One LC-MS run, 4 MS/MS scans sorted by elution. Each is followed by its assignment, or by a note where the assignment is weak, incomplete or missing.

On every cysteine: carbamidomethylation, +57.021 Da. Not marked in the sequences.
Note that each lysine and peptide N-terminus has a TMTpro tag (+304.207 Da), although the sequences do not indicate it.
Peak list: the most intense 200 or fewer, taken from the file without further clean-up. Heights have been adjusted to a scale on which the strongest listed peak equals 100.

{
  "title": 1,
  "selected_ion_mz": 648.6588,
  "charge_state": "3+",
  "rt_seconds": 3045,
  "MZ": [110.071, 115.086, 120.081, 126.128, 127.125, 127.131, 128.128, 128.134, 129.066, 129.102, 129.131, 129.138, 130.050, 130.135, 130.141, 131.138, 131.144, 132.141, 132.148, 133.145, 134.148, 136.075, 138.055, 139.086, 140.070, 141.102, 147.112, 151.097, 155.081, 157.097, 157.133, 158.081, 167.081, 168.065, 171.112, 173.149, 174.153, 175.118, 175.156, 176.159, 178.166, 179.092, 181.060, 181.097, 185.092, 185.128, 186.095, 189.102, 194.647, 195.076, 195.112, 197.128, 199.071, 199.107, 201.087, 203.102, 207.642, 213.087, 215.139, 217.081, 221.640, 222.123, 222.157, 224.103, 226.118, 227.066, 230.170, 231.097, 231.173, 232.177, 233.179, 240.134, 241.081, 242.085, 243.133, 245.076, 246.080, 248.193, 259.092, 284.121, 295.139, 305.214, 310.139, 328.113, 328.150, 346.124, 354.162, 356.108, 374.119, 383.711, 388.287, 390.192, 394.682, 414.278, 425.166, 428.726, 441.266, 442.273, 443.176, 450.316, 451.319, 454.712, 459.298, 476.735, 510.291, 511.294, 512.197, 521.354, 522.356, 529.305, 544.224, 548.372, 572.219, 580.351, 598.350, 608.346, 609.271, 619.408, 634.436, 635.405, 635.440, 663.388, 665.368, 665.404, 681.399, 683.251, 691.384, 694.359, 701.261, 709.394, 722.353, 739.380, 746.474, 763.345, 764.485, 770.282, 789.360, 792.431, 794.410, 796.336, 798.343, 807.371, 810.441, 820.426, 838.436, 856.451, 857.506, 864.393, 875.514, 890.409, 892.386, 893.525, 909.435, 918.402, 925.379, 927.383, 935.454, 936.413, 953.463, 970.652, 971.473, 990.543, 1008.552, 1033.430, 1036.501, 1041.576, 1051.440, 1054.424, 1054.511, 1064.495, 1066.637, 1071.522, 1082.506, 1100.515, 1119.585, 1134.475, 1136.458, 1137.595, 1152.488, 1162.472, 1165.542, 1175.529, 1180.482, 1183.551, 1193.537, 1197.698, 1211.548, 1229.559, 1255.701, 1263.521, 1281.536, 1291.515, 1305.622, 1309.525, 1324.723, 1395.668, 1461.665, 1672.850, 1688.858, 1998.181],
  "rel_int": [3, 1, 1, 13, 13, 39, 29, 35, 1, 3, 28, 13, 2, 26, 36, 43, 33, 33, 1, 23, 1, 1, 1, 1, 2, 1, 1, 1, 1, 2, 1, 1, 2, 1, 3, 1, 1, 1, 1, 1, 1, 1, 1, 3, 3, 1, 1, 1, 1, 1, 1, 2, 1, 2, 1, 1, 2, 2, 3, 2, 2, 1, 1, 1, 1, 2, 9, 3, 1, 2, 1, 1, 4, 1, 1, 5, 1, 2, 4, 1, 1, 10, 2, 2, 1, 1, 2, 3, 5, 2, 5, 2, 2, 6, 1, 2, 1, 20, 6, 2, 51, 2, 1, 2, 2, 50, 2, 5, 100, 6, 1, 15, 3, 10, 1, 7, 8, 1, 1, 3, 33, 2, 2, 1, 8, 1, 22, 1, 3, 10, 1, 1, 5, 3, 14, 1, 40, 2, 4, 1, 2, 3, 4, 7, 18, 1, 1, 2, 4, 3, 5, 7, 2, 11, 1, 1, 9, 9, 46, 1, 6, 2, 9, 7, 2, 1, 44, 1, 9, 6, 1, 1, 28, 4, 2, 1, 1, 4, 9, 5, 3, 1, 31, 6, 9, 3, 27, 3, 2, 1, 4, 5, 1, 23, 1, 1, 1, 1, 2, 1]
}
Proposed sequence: HS[Phospho]PTEDEEIAK - 99%
Chemical formula: C68[13C]14H133N16[15N]4O31P | Precursor mass error: +0.6 ppm | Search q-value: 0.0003
Peak assignments: 110.071 immonium H; 126.128 tag reporter; 127.125 tag reporter; 127.131 tag reporter; 128.128 tag reporter; 128.134 tag reporter; 129.131 tag reporter; 129.138 tag reporter; 130.135 tag reporter; 130.141 tag reporter; 131.138 tag reporter; 131.144 tag reporter; 132.141 tag reporter; 132.148 tag reporter; 133.145 tag reporter; 134.148 tag reporter; 157.133 internal IA-CO; 171.112 internal PT-CO; 181.097 internal PT-H2O; 185.128 internal IA; 199.107 internal PT; 203.102 internal TE-CO; 213.087 internal TE-H2O; 215.139 internal EI-CO; 217.081 internal ED-CO; 221.640 b(1)^2; 227.066 internal ED-H2O; 231.097 internal TE; 241.081 internal EE-H2O; 242.085 internal EE-H2O+i; 243.133 internal EI; 245.076 internal ED; 246.080 internal ED+i; 259.092 internal EE; 305.214 cleaved tag; 310.139 internal PTE-H2O; 328.113 internal TED-H2O; 328.150 internal PTE; 346.124 internal TED; 356.108 internal EDE-H2O; 374.119 internal EDE; 414.278 a(1); 442.273 b(1); 443.176 internal PTED; 451.319 y(1); 511.294 b(2)-H3PO4; 522.356 y(2); 572.219 internal PTEDE; 608.346 b(3)-H3PO4; 609.271 b(2); 635.440 y(3); 701.261 internal PTEDEE; 709.394 b(4)-H3PO4; 746.474 y(4)-H2O; 764.485 y(4); 789.360 b(4)-H2O; 807.371 b(4); 838.436 b(5)-H3PO4; 875.514 y(5)-H2O; 893.525 y(5); 918.402 b(5)-H2O; 936.413 b(5); 953.463 b(6)-H3PO4; 990.543 y(6)-H2O; 1008.552 y(6); 1033.430 b(6)-H2O; 1051.440 b(6); 1082.506 b(7)-H3PO4; 1119.585 y(7)-H2O; 1137.595 y(7); 1152.488 a(7); 1162.472 b(7)-H2O; 1180.482 b(7); 1211.548 b(8)-H3PO4; 1281.536 a(8); 1291.515 b(8)-H2O; 1309.525 b(8); 1395.668 b(10)-H3PO4

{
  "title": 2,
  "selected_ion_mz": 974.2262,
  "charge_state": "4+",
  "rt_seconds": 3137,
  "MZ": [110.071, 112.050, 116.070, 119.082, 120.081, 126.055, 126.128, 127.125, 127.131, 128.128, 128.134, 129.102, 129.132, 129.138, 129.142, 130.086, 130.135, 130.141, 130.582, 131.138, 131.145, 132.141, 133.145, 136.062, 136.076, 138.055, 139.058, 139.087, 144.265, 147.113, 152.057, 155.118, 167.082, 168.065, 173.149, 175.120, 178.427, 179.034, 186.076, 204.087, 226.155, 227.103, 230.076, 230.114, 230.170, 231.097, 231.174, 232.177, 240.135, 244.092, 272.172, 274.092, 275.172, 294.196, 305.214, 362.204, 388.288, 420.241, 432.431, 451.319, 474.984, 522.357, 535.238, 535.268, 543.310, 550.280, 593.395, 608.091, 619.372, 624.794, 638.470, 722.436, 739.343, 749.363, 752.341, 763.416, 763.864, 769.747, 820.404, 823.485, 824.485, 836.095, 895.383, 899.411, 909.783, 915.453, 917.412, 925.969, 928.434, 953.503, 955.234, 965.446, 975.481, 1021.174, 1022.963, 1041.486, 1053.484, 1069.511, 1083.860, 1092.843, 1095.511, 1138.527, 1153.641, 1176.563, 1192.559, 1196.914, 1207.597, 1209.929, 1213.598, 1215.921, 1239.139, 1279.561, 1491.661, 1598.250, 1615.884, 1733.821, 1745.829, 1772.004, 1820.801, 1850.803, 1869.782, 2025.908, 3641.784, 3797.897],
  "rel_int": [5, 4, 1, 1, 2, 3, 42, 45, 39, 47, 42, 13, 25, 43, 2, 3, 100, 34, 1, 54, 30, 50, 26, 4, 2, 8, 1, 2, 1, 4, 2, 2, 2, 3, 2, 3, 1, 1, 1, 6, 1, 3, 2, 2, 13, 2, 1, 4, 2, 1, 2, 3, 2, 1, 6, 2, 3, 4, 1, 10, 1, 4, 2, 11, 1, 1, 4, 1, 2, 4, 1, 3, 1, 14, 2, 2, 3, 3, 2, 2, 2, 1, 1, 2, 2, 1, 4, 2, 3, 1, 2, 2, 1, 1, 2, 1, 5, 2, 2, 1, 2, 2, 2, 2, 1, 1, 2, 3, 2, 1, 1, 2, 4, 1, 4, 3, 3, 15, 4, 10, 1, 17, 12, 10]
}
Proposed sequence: DDVDATESAPADRHS[Phospho]GNGKEGSSVTEAAK - 30%; DDVDAT[Phospho]ESAPADRHSGNGKEGSSVTEAAK - 30%; DDVDATES[Phospho]APADRHSGNGKEGSSVTEAAK - 25%
Peak assignments for the leading candidate: 110.071 immonium H; 126.128 tag reporter; 127.125 tag reporter; 127.131 tag reporter; 128.128 tag reporter; 128.134 tag reporter; 129.132 tag reporter; 129.138 tag reporter; 129.142 tag reporter; 130.135 tag reporter; 130.141 tag reporter; 131.138 tag reporter; 131.145 tag reporter; 132.141 tag reporter; 133.145 tag reporter; 240.135 internal APA; 305.214 cleaved tag; 420.241 b(1); 451.319 y(1); 522.357 y(2); 535.268 b(2); 593.395 y(3); 619.372 internal GKE; 722.436 y(4); 749.363 b(4); 820.404 b(5); 823.485 y(5); 1153.641 y(9); 1772.004 y(12)

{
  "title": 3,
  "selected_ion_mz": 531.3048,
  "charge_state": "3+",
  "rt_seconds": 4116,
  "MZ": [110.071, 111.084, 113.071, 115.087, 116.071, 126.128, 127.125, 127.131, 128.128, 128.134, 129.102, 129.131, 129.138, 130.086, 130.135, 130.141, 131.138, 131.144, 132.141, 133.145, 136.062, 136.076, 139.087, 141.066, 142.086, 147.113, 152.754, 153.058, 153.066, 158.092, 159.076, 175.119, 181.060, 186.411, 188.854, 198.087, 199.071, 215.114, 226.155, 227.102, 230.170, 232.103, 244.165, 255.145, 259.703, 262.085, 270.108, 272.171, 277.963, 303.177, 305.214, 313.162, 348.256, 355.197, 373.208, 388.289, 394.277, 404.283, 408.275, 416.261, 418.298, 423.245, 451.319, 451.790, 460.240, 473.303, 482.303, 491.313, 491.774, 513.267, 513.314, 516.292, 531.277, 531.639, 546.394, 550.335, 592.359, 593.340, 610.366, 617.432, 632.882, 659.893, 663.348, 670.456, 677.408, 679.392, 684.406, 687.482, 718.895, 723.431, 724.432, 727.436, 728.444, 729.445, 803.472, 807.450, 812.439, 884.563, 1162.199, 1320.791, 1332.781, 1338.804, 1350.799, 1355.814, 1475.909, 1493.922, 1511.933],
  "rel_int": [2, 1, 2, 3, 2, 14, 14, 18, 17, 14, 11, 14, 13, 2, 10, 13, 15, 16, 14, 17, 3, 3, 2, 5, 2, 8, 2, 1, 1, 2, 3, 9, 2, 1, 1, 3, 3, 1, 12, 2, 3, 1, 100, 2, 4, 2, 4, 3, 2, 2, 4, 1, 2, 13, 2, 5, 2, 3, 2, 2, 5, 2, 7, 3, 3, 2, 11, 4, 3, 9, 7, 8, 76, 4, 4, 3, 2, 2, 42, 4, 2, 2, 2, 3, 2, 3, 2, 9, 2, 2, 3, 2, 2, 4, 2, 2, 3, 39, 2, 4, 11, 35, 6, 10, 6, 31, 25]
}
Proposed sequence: LLRQS[Phospho]PPLAGR - 99%
Chemical formula: C61[13C]7H120N19[15N]2O20P | Precursor mass error: -0.4 ppm | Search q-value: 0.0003
Peak assignments: 126.128 tag reporter; 127.125 tag reporter; 127.131 tag reporter; 128.128 tag reporter; 128.134 tag reporter; 129.131 tag reporter; 129.138 tag reporter; 130.135 tag reporter; 130.141 tag reporter; 131.138 tag reporter; 131.144 tag reporter; 132.141 tag reporter; 133.145 tag reporter; 158.092 y(1)-NH3; 175.119 y(1); 215.114 y(2)-NH3; 303.177 y(3); 305.214 cleaved tag; 408.275 b(4)^2; 416.261 y(4); 418.298 b(1); 491.313 b(6)-H3PO4^2; 491.774 b(5)^2; 513.314 y(5); 593.340 y(6)-NH3; 610.366 y(6); 670.456 b(3)-NH3; 679.392 y(7)-H3PO4; 687.482 b(3); 807.450 y(8)-H3PO4; 884.563 b(5)-H3PO4

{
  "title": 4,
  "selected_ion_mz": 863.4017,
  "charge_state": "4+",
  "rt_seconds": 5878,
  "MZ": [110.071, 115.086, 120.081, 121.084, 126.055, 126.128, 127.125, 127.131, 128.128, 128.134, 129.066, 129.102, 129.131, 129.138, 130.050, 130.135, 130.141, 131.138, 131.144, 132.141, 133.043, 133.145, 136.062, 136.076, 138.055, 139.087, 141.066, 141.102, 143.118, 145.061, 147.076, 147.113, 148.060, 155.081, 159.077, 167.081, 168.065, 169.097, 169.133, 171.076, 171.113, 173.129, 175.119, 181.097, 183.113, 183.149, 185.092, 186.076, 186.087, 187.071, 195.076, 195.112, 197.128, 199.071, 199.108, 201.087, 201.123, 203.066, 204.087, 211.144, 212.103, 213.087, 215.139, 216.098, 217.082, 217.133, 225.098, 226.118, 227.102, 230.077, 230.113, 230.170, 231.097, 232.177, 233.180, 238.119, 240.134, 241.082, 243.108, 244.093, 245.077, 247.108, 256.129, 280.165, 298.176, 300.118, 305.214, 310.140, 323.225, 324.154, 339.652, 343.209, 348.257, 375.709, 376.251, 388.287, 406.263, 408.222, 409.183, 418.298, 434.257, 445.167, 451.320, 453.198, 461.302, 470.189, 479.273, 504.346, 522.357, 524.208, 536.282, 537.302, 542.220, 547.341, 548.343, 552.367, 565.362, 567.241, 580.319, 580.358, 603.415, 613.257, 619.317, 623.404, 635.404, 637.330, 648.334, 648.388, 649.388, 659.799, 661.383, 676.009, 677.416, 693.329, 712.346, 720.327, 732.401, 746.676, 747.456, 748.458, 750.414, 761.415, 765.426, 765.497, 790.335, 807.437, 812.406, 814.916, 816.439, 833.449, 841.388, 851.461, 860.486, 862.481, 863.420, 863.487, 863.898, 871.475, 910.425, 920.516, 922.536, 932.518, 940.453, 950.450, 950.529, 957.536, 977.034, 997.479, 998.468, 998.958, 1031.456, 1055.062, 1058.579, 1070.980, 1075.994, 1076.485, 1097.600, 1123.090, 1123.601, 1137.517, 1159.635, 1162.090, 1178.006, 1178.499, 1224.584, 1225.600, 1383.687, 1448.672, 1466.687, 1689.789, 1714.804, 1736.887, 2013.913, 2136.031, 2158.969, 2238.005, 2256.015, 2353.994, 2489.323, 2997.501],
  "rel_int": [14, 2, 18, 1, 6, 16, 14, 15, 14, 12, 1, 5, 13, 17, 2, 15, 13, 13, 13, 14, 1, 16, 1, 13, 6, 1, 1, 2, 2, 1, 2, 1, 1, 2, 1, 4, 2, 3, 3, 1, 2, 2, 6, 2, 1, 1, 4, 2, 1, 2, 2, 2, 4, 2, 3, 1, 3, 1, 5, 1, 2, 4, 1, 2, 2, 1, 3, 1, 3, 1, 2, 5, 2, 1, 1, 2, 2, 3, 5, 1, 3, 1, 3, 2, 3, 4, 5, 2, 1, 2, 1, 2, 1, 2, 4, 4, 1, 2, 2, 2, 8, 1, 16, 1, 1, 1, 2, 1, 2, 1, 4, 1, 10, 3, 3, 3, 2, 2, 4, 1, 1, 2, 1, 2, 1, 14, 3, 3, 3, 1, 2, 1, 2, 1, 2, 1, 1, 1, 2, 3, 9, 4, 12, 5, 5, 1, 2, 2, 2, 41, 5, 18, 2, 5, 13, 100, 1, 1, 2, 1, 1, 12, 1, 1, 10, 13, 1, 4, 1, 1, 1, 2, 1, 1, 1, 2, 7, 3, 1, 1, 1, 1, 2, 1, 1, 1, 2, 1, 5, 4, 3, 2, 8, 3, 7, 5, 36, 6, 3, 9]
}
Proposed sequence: ACTLTVFPPEENPGS[Phospho]PSRESPLSAPSDHS - 90%
Chemical formula: C138[13C]7H226N37[15N]2O54PS | Precursor mass error: +0.2 ppm | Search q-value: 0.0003
Peak assignments: 110.071 immonium H; 120.081 immonium F; 121.084 immonium F+i; 126.128 tag reporter; 127.125 tag reporter; 127.131 tag reporter; 128.128 tag reporter; 128.134 tag reporter; 129.131 tag reporter; 129.138 tag reporter; 130.135 tag reporter; 130.141 tag reporter; 131.138 tag reporter; 131.144 tag reporter; 132.141 tag reporter; 133.043 immonium C(cam); 133.145 tag reporter; 141.066 internal SA-H2O; 141.102 internal AP-CO; 155.081 internal PG; 159.077 internal SA; 167.081 internal PS-H2O; 169.097 internal AP; 173.129 internal TV-CO; 183.113 internal TV-H2O; 183.149 internal PL-CO; 185.092 internal PS; 195.112 internal PP; 197.128 internal TL-H2O; 199.071 internal ES-H2O; 199.108 internal PE-CO; 201.123 internal TV; 203.066 internal SD; 211.144 internal PL; 212.103 internal NP; 215.139 internal TL; 216.098 internal EN-CO; 217.082 internal ES; 225.098 y(2)-H2O; 227.102 internal PE; 238.119 internal SAP-H2O; 243.108 y(2); 244.093 internal EN; 256.129 internal SAP; 280.165 internal SPL-H2O; 298.176 internal SPL; 300.118 internal PSD; 305.214 cleaved tag; 324.154 internal PPE; 348.257 a(1); 376.251 b(1); 445.167 y(4); 453.198 internal PPEE; 470.189 internal PEEN; 524.208 y(5)-H2O; 536.282 b(2); 542.220 y(5); 567.241 internal PPEEN; 613.257 y(6); 619.317 b(3)-H2O; 637.330 b(3); 732.401 b(4)-H2O; 750.414 b(4); 833.449 b(5)-H2O; 851.461 b(5); 910.425 y(9); 922.536 a(6); 932.518 b(6)-H2O; 950.529 b(6); 1031.456 y(20)-H3PO4^2; 1097.600 b(7); 1448.672 y(14)-H2O; 1466.687 y(14); 1689.789 y(17)-H3PO4; 2158.969 y(21)-H3PO4; 2256.015 y(22)-H3PO4; 2353.994 y(22)

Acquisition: Sample origin: Rattus norvegicus. The sample: material: hippocampus; time: young adult (8 weeks old at start); extract: phosphopeptide enrichment; tmt mix: ethanol gavage and water gavage rats; fraction: 3. Proteins were cut into peptides with trypsin. The experiment used Q Exactive HF as its mass spectrometer.